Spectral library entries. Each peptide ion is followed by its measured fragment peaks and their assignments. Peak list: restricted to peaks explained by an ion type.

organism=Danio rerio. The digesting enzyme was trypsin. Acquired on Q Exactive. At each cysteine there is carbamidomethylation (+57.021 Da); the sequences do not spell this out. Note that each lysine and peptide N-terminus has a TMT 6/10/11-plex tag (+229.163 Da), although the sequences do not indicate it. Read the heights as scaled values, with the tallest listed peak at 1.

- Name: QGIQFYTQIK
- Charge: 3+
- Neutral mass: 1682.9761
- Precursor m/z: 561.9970
ProductMz	Int.	annotation
101.072	0.20	Q immonium
120.081	0.74	F immonium
136.076	0.95	Y immonium
230.170	0.45	tag ion
237.125	0.05	internal YT-CO
265.119	0.05	internal YT
358.229	0.21	b1
376.276	0.83	y1
415.250	0.48	b2
489.360	0.61	y2
500.338	0.33	a3
528.335	0.72	b3
600.392	0.20	y3-NH3
617.419	0.15	y3
628.399	0.13	a4
656.393	1.00	b4
718.467	0.23	y4
775.468	0.18	a5
803.463	0.26	b5
Confidence in the match: almost certain, 99%